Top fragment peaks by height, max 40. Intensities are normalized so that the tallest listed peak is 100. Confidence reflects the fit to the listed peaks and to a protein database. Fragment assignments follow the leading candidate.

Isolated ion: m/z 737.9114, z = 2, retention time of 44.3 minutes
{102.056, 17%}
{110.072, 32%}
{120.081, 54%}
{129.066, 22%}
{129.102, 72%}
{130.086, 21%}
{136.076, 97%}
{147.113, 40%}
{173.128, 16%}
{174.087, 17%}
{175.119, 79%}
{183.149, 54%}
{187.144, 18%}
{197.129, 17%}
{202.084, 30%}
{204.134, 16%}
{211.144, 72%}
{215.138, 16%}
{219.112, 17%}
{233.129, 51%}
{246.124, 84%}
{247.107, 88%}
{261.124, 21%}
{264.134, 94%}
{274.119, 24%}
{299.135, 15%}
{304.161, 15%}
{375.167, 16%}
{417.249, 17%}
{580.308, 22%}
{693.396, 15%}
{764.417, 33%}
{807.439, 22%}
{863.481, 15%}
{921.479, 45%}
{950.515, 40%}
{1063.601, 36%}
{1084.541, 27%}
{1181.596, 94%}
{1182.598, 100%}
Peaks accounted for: [(129.102, "y1-18"), (130.086, "y1-17"), (147.113, "y1"), (174.087, "a2"), (202.084, "b2"), (299.135, "b3"), (693.396, "b7-18"), (764.417, "y7"), (863.481, "y8"), (950.515, "y9"), (1063.601, "y10")]
Assignment: NSPLLSVSSQTITK
Assignment confidence: 0.99
Mods: none
Formula: C63H111N17O23
Theoretical neutral mass: 1473.8039 Da
Matched intensity: 21%
Species: Homo sapiens
Precursor neutral mass: 1473.808 Da
Another precursor seems to contribute: QYPYNNLYLER, 2+, precursor 736.86. Ions: y1 175.119, y2 304.161, y3 417.249, y4 580.308, y6 807.439, y7 921.479, y8 1084.541, y9 1181.596

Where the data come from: This one is from Homo sapiens. Sample details: strain: UM-UC-3; material: cultured cells; genotype: HDAC5 overexpression (lentiviral); health: urothelial carcinoma; medium: DMEM GlutaMAX with 10% fetal calf serum. Protease used: trypsin. Instrument: Q Exactive, HCD.